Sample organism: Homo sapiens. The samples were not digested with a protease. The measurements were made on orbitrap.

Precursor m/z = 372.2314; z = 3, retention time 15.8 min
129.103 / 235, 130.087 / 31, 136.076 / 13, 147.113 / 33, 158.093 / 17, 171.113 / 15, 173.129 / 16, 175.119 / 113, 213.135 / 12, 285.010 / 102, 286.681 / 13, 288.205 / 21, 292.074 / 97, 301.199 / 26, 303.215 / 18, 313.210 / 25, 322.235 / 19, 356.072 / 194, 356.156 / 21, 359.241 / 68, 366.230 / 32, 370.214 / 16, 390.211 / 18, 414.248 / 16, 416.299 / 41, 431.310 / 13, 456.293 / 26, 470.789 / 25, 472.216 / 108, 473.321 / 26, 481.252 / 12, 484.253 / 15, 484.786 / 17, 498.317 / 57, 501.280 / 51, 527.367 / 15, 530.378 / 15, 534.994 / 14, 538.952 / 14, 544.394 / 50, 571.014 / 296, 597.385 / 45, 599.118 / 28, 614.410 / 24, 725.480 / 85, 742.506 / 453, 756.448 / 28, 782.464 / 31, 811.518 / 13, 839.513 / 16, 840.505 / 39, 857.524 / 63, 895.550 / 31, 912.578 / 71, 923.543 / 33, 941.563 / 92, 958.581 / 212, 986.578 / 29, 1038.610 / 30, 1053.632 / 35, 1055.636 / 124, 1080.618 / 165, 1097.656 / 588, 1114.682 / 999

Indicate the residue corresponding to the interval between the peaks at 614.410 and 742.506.
The match is lysine (K): gap 128.096, residue mass 128.095.

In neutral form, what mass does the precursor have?
1113.672 Da, where the mass equals 3 times (m/z − 1.00728).

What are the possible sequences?
RTDKVRALR
Assignment confidence: 0.99

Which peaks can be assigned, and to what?
| m/z | ion |
|---|---|
| 158.093 | y1-NH3 |
| 175.119 | y1 |
| 288.205 | y2 |
| 356.156 | b3-NH3 |
| 359.241 | y3 |
| 366.230 | p-H2O^3+ |
| 370.214 | b6-NH3^2+ |
| 414.248 | b7^2+ |
| 470.789 | b8^2+ |
| 484.253 | b4-NH3 |
| 498.317 | y4-NH3 |
| 501.280 | b4 |
| 597.385 | y5-NH3 |
| 614.410 | y5 |
| 725.480 | y6-NH3 |
| 742.506 | y6 |
| 756.448 | b6 |
| 840.505 | y7-NH3 |
| 857.524 | y7 |
| 923.543 | b8-NH3 |
| 941.563 | y8-NH3 |
| 958.581 | y8 |
| 1114.682 | p |

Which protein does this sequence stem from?
Protein transport protein Sec61 subunit alpha isoform 2 (SEC61A2, Q9H9S3), residues 223 to 231; it is shared, with other genes numbering 1.

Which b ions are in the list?
b4, b6, b7 and b8.

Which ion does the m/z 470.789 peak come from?
The peak at m/z 470.789 is b8^2+: the first 8 residues (RTDKVRAL), charge 2+.